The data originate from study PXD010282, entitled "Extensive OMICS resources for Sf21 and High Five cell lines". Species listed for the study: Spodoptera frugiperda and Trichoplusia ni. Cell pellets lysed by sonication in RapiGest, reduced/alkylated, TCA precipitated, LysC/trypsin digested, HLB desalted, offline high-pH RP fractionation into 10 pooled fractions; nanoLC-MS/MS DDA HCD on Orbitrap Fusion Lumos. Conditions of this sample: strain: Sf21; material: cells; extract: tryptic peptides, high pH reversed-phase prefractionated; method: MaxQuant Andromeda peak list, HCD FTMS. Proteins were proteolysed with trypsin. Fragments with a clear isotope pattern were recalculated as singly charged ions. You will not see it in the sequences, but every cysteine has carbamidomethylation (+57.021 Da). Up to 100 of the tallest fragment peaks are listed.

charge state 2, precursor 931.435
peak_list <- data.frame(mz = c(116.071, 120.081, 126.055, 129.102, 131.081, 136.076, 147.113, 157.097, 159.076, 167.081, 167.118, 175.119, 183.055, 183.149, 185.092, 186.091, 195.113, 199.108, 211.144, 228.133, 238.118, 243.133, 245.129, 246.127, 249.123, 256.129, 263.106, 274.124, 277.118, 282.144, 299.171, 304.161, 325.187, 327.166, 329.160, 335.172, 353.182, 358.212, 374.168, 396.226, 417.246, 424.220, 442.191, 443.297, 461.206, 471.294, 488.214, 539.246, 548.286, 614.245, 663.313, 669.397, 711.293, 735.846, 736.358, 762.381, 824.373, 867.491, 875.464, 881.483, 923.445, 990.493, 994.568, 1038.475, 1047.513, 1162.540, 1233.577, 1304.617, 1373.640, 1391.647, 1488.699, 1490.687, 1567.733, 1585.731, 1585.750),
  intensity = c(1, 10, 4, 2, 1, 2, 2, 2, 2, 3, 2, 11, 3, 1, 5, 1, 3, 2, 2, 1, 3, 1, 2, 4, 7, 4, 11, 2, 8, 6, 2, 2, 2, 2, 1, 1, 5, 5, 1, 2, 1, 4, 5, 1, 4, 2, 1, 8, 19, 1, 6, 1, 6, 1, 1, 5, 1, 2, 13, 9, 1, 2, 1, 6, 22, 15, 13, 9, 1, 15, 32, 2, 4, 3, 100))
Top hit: FEPPSAADGDLVDMLER (firm)
Modifications: none | Calculated monoisotopic mass: 1860.8564 Da | Backbone bonds with an ion: 15 of 16 | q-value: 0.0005
Ion assignments: 175.119 is y1 | 304.161 is y2 | 417.246 is y3 | 548.286 is y4 | 663.313 is y5 | 762.381 is y6 | 875.464 is y7 | 990.493 is y8 | 1047.513 is y9 | 1162.540 is y10 | 1233.577 is y11 | 1304.617 is y12 | 1391.647 is y13 | 1488.699 is y14 | 1585.750 is y15 | 277.118 is b2 | 374.168 is b3 | 1373.640 is y13-H2O | 735.846 is y14-H2O 2+ | 1567.733 is y15-H2O | 249.123 is a2 | 131.081 is int(SA-CO) | 157.097 is int(PS-CO) | 159.076 is int(SA) | 167.081 is int(PS-H2O) | 167.118 is int(PP-CO) | 185.092 is int(PS) | 195.113 is int(PP) | 238.118 is int(PSA-H2O) | 243.133 is int(LE) | 256.129 is int(PSA) | 282.144 is int(PPS) | 327.166 is int(PSAA) | 353.182 is int(PPSA) | 424.220 is int(PPSAA) | 442.191 is int(PSAAD) | 539.246 is int(PPSAAD) | 120.081 is imm. F